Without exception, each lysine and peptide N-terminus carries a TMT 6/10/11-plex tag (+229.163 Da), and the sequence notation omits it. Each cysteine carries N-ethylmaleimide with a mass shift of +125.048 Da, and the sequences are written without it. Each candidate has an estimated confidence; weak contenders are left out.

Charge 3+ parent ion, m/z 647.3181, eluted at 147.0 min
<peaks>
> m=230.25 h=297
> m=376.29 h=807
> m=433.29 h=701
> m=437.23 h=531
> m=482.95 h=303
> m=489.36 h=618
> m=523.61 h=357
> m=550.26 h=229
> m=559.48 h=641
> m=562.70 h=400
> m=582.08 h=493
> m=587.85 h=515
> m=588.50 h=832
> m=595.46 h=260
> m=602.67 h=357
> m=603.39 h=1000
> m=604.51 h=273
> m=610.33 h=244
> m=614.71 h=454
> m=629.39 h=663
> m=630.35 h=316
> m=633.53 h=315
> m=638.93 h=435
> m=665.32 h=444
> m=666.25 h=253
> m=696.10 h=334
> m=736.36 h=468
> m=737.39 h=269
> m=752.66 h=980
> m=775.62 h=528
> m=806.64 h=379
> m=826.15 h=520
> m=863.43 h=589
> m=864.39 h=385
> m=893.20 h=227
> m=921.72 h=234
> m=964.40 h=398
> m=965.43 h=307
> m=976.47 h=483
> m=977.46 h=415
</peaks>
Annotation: 437.23 y3, 550.26 y4, 665.32 y5, 736.36 y6, 964.40 y7, 482.95 y7^2+, 806.64 y12^2+, 863.43 b5, 976.47 b6, 602.67 b7^2+, 696.10 b9^2+, 752.66 b10^2+, 826.15 b11^2+, 666.25 y5 iso1, 737.39 y6 iso1, 864.39 b5 iso1, 965.43 y7 iso1
Likeliest peptide: VEFEELCADLFDR (99%)
Precursor mass error: +4.6 ppm; Intensity explained: 40%; Backbone bonds with an ion: 8 of 12; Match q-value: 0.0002; Precursor neutral mass: 1938.932 Da

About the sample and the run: Species of origin: Mus musculus. The protease here was trypsin. Run on LTQ Orbitrap Velos, fragmented with CID. The fragment scans are low resolution (about ±0.5 m/z).